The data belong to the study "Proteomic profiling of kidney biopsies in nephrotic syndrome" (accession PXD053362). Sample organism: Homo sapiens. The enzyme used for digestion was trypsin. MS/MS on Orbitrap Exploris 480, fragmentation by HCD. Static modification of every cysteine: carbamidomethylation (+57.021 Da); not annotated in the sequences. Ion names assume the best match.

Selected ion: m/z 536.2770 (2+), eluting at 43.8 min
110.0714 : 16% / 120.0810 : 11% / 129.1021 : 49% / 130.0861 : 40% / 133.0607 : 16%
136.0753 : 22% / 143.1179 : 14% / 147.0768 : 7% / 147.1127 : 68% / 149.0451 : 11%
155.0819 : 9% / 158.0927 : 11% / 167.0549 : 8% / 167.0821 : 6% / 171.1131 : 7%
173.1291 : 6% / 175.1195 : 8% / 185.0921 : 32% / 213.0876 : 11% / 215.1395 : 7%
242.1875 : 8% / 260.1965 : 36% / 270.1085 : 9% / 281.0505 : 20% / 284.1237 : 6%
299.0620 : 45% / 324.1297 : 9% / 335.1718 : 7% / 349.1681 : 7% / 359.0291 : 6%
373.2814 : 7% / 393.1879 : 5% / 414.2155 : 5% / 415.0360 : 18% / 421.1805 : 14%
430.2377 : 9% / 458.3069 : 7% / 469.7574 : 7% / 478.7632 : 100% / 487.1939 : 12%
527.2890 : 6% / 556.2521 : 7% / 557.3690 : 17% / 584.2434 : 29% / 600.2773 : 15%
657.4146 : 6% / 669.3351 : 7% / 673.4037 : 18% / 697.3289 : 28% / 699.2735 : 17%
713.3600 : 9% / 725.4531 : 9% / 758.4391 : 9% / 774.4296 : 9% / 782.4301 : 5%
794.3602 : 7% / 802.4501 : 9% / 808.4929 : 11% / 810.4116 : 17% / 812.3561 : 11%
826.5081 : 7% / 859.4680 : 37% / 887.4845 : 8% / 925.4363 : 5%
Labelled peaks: y1 = 147.1127, y2 = 260.1965, y3 = 373.2814, y5 = 673.4037, y6 = 802.4501, y7 = 859.4680, y7^2 = 430.2377, y8^2 = 478.7632, b2 = 213.0876, b3 = 270.1085, b6 = 699.2735, b7 = 812.3561, b8 = 925.4363, y1-18 = 129.1021, y1-17 = 130.0861, y2-18 = 242.1875, y8-18^2 = 469.7574, a2 = 185.0921, int(PG) = 155.0819, int(PGE) = 284.1237, int(GEH) = 324.1297, int(HYI) = 414.2155, int(PGEH) = 421.1805, int(GEHY) = 487.1939, int(PGEHY) = 584.2434, int(PGEHYI) = 697.3289, Imm-H = 110.0714, Imm-Y = 136.0753
Putative IDs:
1) DPGEHYILK - secure, 99%
Intensity explained: 62% | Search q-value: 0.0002 | Source protein: Arginase-1 (ARG1, P05089) | Neutral mass: 1070.539 Da | Order taken from the database: H5-Y6